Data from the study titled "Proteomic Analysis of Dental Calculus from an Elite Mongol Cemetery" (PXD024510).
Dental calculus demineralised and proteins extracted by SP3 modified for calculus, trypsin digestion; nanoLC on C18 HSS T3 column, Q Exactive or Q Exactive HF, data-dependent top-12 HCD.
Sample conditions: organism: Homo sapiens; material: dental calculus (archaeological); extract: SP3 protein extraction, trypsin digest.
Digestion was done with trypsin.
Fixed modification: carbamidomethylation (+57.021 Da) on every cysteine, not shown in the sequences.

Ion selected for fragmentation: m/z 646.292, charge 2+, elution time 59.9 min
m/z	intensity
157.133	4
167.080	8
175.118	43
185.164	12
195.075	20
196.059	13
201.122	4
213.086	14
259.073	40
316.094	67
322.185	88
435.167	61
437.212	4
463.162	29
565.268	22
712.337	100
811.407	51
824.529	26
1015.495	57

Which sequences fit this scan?
* EM[+15.9949]GFVFQDFR (confidence 99%)

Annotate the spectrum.
y1 at 175.118 | b2-CH4SO at 213.086 | b2-H2O at 259.073 | b3-H2O at 316.094 | y2 at 322.185 | y3 at 437.212 | b4-H2O at 463.162 | y4 at 565.268 | y5 at 712.337 | y6 at 811.407 | y8 at 1015.495

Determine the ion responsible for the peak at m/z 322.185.
The signal at m/z 322.185 is annotated y2: the last 2 residues (FR), charge 1+.

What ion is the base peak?
m/z 712.337 is due to y5, that is, the last 5 residues (FQDFR), charge 1+.